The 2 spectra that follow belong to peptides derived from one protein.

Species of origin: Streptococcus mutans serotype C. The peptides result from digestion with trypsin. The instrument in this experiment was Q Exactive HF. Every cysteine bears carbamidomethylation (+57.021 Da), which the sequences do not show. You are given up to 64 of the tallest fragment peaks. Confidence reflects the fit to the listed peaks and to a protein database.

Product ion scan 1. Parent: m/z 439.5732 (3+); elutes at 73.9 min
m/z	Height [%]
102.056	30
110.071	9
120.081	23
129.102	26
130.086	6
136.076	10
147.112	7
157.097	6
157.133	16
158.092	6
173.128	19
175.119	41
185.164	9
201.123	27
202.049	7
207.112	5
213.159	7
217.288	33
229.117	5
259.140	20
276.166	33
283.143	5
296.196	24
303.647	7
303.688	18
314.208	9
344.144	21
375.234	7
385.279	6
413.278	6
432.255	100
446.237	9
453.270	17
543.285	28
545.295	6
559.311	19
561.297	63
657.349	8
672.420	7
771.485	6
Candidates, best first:
  ISIVEDVEGVTR: 99%
Fragment assignments: 102.056 [Imm-E]; 129.102 [int(GV-28)]; 157.097 [int(GV)]; 158.092 [y(1)-17]; 173.128 [a(2)]; 175.119 [y(1)]; 185.164 [int(IV-28)]; 201.123 [b(2)]; 213.159 [int(IV)]; 229.117 [int(VE)]; 259.140 [y(2)-17]; 276.166 [y(2)]; 296.196 [b(3)-18]; 314.208 [b(3)]; 344.144 [int(VED)]; 375.234 [y(3)]; 385.279 [a(4)]; 413.278 [b(4)]; 432.255 [y(4)]; 543.285 [y(5)-18]; 561.297 [y(5)]; 657.349 [b(6)]

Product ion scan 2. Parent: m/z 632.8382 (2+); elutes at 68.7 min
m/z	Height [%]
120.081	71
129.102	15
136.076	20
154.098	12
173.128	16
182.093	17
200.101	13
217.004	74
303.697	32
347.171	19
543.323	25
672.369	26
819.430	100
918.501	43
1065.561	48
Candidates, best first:
  QAFVFEGTPIR: 99%
Fragment assignments: 120.081 [Imm-F]; 182.093 [b(2)-18]; 200.101 [b(2)]; 347.171 [b(3)]; 543.323 [y(5)]; 672.369 [y(6)]; 819.430 [y(7)]; 918.501 [y(8)]; 1065.561 [y(9)]

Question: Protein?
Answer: GTPase Der (der, Q8DS90).

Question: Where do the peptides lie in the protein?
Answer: ISIVEDVEGVTR (28-39), QAFVFEGTPIR (419-429).

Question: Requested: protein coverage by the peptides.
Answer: Sequence coverage: 23/436 residues, 5%.